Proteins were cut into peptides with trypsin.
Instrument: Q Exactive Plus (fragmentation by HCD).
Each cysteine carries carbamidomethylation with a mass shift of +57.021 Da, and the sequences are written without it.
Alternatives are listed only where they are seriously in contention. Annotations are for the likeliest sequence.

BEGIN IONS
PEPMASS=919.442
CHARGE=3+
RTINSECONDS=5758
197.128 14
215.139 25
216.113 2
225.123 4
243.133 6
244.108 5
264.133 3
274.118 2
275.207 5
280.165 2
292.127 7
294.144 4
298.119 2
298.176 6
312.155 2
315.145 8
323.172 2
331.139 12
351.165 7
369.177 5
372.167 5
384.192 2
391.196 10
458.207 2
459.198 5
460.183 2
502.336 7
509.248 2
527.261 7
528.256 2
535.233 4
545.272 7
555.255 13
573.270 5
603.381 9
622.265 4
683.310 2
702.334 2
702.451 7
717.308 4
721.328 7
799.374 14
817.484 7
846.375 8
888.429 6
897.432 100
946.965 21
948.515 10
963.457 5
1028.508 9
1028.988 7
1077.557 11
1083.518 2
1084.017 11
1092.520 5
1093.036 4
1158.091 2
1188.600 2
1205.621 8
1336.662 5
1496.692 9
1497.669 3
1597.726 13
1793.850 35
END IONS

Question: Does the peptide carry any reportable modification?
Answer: No, none to report.

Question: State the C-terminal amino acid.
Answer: Lysine (K)

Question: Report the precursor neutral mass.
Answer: First m/z − 1.00728, then × 3: 2755.304 Da.

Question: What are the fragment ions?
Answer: y2 +KK (275.207) | y5 +GGL (502.336) | y6 +T (603.381) | y7 +V (702.451) | y8 +D (817.484) | y9 +M (948.515) | y10 +E (1077.557) | y11 +Q (1205.621) | y12 +M (1336.662) | y13 +C (1496.692) | y14 +T (1597.726) | y14(2+) (799.374) | y16 +PV (1793.850) | y16(2+) (897.432) | y17(2+) +V (946.965) | y18(2+) +Y (1028.508) | y19(2+) +Q (1092.520) | b2 +EL (243.133) | b5 +SGW (573.270) | b8 +QYV (963.457) | y11-17 (1188.600) | y16-18(2+) (888.429) | y19-18(2+) (1083.518) | y19-17(2+) (1084.017) | b2-18 (225.123) | b3-18 (312.155) | b4-18 (369.177) | b5-18 (555.255) | b6-18 (683.310) | b7-18 (846.375) | a2 (215.139) | a5 (545.272) | int VP (197.128) | int GW-28 (216.113) | int GW (244.108) | int QY-28 (264.133) | int PVT-18 (280.165) | int QY (292.127) | int PVT (298.176) | int WQ (315.145) | int SGW (331.139) | int GWQ (372.167) | int QYV (391.196) | int PVTC (458.207) | int SGWQ (459.198) | int GWQY (535.233) | int PVTCMQ (717.308)

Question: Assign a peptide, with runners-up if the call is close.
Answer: ELSGWQYVPVTCMQEMDVTGGLKK - 99%